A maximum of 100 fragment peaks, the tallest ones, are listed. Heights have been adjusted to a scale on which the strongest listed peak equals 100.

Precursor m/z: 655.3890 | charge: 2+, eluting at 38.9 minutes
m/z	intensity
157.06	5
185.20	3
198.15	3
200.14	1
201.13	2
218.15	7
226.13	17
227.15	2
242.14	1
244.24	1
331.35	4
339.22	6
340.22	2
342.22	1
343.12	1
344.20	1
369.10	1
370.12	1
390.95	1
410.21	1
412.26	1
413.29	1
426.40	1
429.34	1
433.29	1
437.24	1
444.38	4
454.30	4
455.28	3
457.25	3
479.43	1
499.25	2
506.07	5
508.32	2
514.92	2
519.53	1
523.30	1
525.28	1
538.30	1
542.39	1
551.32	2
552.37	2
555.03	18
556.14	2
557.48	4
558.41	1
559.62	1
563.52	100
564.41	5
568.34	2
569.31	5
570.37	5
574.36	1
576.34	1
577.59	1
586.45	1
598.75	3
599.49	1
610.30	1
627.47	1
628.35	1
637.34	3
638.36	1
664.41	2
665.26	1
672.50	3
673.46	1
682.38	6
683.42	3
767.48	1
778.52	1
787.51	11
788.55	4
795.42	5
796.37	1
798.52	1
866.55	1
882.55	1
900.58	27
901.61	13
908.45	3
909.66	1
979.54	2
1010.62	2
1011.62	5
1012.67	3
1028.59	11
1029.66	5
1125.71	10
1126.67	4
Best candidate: LAPQLDDILLAK
Posterior probability: 99%
Not ruled out: none in contention
Modifications: none
Precursor error: -1.4 ppm
Matched intensity: 57%
Backbone bonds with an ion: 9 of 11
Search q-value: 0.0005
Stretches of unproven order: L1-A2, A11-K12
Ions assigned: 563.52 is y10++ | 900.58 is y8 | 901.61 is y8 isotope | 787.51 is y7 | 1028.59 is y9 | 1125.71 is y10 | 218.15 is y2 | 1029.66 is y9 isotope | 1011.62 is y9-NH3 | 444.38 is y4 | 1126.67 is y10 isotope | 557.48 is y5 | 331.35 is y3 | 788.55 is y7 isotope | 672.50 is y6 | 185.20 is b2 | 1012.67 is y9-NH3 isotope | 979.54 is b9 | 673.46 is y6 isotope | 558.41 is y5 isotope

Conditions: Sample details: organism: enrichment culture (Acetobacterium wieringae and Comamonas sp.); material: cells; medium: H2/bicarbonate minimal medium; treatment: no isoprene; time: 10 days. Proteins were proteolysed with trypsin. Mass spectrometer: Orbitrap Fusion Lumos. Fragmentation method: HCD. Fragments were measured at unit resolution, so match them within 0.5 m/z.